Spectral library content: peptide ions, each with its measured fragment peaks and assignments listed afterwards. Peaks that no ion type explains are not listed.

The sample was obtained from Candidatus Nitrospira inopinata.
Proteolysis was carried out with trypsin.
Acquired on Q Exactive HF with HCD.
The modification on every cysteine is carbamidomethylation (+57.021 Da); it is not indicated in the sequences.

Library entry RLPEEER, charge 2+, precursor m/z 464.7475
1. 70.066(44) immonium P
2. 86.097(7) immonium L/I
3. 102.056(14) immonium E
4. 112.087(30) immonium R-NH3
5. 157.109(25) y1-H2O
6. 158.093(20) y1-NH3
7. 175.119(88) y1
8. 183.150(15) internal-LP-CO
9. 211.145(5) internal-LP
10. 227.103(6) internal-PE
11. 242.198(14) a2
12. 253.166(11) b2-NH3
13. 270.193(22) b2
14. 287.136(8) y2-NH3
15. 304.162(100) y2
16. 330.154(18) y5(2+)
17. 356.146(5) internal-PEE
18. 433.205(16) y3
19. 455.741(7) p-H2O(2+)
20. 456.233(73) p-NH3(2+)
21. 468.294(7) a4
22. 479.262(6) b4-NH3
23. 496.289(31) b4
24. 597.336(27) a5
25. 608.305(9) b5-NH3
26. 625.332(64) b5
27. 642.273(6) y5-NH3
28. 659.301(50) y5
29. 726.379(18) a6
30. 754.374(25) b6
31. 772.385(27) y6
Match confidence: very strong